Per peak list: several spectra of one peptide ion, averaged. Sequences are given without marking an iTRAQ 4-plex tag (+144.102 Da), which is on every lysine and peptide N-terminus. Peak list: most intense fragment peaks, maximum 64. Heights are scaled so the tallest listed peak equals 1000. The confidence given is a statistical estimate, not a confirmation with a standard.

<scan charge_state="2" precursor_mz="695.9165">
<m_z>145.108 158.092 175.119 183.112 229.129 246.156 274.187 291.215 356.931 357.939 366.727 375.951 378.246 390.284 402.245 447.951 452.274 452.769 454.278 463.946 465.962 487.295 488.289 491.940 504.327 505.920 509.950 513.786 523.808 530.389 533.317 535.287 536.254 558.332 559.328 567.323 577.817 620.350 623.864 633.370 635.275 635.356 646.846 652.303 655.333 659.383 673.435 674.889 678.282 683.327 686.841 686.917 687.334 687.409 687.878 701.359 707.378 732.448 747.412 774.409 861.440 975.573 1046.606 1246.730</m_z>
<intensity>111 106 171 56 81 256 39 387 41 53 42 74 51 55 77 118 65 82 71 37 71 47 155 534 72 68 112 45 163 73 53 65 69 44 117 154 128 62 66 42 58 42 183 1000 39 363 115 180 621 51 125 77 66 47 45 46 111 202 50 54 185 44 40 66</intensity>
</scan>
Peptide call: LKSDTAAAAVR (99%)
Mods: only the fixed ones
Bond coverage: 10 of 10
Order not fixed by the main ion series: none
Marked peaks: 175.119 is y1, 274.187 is y2, 487.295 is y5, 558.332 is y6, 659.383 is y7, 774.409 is y8, 861.440 is y9, 567.323 is y10++, 530.389 is b2, 732.448 is b4, 452.769 is b6++, 975.573 is b7, 488.289 is b7++, 1046.606 is b8, 523.808 is b8++, 559.328 is b9++, 158.092 is y1-NH3, 145.108 is cleaved tag

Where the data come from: This one is from Plasmodium falciparum. Peptide fragmentation: HCD.